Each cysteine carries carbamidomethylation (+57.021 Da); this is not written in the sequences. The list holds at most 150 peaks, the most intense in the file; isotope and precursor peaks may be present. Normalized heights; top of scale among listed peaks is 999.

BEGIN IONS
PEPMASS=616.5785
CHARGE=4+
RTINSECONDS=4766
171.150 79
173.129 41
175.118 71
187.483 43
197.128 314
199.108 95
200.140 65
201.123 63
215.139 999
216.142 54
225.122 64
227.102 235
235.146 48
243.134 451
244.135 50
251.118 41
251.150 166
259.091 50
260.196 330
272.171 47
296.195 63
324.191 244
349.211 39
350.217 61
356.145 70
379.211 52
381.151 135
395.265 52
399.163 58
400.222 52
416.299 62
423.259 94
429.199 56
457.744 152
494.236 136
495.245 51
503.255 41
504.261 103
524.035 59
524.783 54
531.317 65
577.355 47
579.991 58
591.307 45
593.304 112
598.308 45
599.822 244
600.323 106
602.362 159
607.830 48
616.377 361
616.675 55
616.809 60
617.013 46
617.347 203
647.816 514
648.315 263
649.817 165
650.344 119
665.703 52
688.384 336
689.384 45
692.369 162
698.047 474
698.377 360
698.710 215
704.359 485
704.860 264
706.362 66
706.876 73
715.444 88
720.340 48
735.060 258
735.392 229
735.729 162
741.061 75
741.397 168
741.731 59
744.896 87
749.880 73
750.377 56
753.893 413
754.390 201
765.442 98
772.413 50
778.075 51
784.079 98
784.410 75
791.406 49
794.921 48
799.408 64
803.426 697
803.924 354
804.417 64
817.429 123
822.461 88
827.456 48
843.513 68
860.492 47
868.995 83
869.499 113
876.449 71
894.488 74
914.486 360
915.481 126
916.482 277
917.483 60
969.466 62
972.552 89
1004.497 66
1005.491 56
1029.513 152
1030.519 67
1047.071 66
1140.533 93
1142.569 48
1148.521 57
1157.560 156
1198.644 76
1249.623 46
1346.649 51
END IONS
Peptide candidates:
* LEEPEEPKVLTPEEQLADKLR, probability 99%
Modifications: none
Calculated mass: 2462.2904 Da
Protein's organism: Cricetulus griseus
Observed mass: 2462.285 Da
Annotation:
- 175.118: y1
- 200.140: y3-NH3++
- 215.139: a2
- 216.142: a2 isotope
- 225.122: b2-H2O
- 243.134: b2
- 244.135: b2 isotope
- 356.145: int. EEP
- 400.222: y10+++
- 416.299: y3
- 531.317: y4
- 591.307: y10-NH3++
- 599.822: y10++
- 600.323: y10++ isotope
- 602.362: y5
- 650.344: y11++
- 665.703: y17+++
- 698.047: y18+++
- 698.377: y18+++ isotope
- 698.710: y18+++ 2nd isotope
- 715.444: y6
- 741.061: y19+++
- 741.397: y19+++ isotope
- 741.731: y19+++ 2nd isotope
- 784.079: y20+++
- 784.410: y20+++ isotope
- 843.513: y7
- 860.492: y15-NH3++
- 868.995: y15++
- 869.499: y15++ isotope
- 972.552: y8
- 1198.644: y10
Likely interfering peptide: EIVVIHQDPEALEDIK, 3+, precursor 616.66. Ions: y2 260.196, y5 617.347, y6 688.384, y7 817.429, y8 914.486, y9 1029.513

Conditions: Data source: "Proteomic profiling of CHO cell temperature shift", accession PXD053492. Material from Cricetulus griseus was analysed. Sample conditions: strain: CHO-K1 (monoclonal antibody producing); material: cells; medium: SFM-II; treatment: 37 °C (no shift). Digestion of the proteins employed trypsin. Which instrument and fragmentation? Orbitrap Eclipse and HCD.